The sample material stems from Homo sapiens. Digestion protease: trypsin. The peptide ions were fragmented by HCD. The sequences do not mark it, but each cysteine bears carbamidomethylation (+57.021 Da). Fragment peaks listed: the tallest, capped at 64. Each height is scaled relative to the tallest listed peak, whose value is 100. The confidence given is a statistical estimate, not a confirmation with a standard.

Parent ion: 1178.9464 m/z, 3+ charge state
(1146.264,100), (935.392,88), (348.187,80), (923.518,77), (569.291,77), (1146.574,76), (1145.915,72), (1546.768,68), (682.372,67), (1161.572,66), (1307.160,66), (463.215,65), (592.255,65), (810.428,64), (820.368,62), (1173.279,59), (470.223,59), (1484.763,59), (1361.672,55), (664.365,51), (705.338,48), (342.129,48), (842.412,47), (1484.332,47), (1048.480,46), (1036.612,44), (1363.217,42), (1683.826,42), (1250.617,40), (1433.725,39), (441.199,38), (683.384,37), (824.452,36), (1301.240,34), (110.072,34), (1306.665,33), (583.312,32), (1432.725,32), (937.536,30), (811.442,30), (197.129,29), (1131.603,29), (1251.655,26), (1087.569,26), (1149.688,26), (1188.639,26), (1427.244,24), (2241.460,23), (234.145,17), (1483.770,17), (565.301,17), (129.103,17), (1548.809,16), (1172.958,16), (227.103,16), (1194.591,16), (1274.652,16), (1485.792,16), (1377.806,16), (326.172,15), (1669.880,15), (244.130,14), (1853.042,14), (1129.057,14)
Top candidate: VPEDKLQIIIEVTEMLHNASLLIDDIEDNSK
Posterior probability: 0.99
Theoretical neutral mass: 3533.8175 Da; Error: -0.0 ppm; Bonds covered: 25 of 30; Source protein: Geranylgeranyl pyrophosphate synthase (GGPS1, O95749); Species: Homo sapiens; Neutral mass: 3533.817 Da
Interpreted peaks:
935.392 → y8
348.187 → y3
923.518 → b8
569.291 → b5
1546.768 → y14
682.372 → b6
1161.572 → y10
1307.160 → y23^2+i
463.215 → y4
592.255 → y5
810.428 → b7
820.368 → y7
1173.279 → parent-NH3^3
470.223 → int. PEDK
1361.672 → y12
664.365 → b6-H2O
705.338 → y6
342.129 → int. PED
842.412 → y15^2
1048.480 → y9
1036.612 → b9
1363.217 → y24^2
1683.826 → y15
1433.725 → y13+i
441.199 → b4
110.072 → imm(H)
1306.665 → y23^2
583.312 → int. PEDKL
1432.725 → y13
197.129 → b2
1087.569 → b19^2
1149.688 → b10
1427.244 → y25^2
234.145 → y2
1483.770 → y26^2
129.103 → y1-H2O
1172.958 → parent-H2O^3
227.103 → int. PE
1274.652 → y11
1377.806 → b12
326.172 → b3
1669.880 → y29^2
244.130 → int. DK
1129.057 → y20^2